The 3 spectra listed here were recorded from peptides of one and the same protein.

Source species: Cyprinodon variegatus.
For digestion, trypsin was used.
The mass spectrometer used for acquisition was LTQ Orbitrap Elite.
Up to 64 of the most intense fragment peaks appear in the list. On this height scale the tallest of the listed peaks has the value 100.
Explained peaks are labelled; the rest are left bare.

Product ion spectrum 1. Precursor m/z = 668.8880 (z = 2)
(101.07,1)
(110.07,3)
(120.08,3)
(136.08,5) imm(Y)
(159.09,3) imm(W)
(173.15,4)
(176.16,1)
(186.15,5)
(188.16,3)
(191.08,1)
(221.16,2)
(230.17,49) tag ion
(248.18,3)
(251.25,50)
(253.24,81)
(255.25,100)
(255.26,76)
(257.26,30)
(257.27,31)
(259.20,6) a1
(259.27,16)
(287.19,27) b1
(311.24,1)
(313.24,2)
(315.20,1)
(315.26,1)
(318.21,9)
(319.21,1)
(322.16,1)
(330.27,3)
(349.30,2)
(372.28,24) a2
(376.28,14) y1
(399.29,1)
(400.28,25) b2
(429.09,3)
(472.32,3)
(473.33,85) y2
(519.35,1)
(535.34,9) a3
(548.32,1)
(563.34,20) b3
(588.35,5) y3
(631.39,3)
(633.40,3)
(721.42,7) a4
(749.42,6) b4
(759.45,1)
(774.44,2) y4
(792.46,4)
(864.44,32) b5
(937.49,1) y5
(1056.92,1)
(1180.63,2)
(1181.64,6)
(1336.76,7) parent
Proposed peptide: (+229.16)-GIYWDPK(+229.16) (prob. 0.99)

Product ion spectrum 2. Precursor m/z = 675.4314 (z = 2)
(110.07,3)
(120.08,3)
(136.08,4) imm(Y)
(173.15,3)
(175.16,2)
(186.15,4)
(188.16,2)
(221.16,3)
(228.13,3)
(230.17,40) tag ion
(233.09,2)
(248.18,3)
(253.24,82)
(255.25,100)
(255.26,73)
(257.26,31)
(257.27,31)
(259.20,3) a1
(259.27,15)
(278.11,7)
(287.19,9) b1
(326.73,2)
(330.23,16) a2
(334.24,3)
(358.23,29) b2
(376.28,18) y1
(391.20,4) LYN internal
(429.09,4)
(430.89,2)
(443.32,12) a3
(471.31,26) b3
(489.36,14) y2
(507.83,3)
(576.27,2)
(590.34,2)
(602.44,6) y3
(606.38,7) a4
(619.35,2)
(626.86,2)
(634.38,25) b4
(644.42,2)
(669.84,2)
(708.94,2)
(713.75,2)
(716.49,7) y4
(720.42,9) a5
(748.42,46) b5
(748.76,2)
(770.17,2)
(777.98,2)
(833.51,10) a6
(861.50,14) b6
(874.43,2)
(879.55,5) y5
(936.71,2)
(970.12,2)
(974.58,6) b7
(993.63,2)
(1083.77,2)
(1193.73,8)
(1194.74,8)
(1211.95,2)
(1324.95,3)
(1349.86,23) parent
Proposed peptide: (+229.16)-GALYNIIK(+229.16) (prob. 0.99)

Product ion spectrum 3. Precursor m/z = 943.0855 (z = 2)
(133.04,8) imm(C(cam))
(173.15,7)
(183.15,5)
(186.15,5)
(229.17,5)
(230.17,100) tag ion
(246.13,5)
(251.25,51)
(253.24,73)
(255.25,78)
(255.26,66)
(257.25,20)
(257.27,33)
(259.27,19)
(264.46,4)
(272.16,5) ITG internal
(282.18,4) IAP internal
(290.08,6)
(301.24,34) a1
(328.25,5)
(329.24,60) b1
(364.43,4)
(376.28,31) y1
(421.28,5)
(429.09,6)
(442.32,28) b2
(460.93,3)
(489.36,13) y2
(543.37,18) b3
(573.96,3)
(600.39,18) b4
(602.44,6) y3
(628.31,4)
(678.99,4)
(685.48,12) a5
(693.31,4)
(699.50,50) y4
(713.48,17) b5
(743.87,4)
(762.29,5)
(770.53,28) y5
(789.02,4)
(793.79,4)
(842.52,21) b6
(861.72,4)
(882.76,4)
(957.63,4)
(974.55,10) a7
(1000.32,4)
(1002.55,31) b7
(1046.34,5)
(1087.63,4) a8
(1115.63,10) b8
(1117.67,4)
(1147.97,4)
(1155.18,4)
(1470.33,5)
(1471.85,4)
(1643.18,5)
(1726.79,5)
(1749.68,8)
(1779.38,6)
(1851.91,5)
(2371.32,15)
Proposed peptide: (+229.16)-VITGLEC(+57.02)IAPLIK(+229.16) (prob. 0.99)

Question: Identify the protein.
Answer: Carotenoid-cleaving dioxygenase, mitochondrial (A0A3Q2DIA0).

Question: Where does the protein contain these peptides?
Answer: VITGLECIAPLIK (22-34), GALYNIIK (217-224), GIYWDPK (293-299).

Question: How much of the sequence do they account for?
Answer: Coverage 5% (28/551 residues).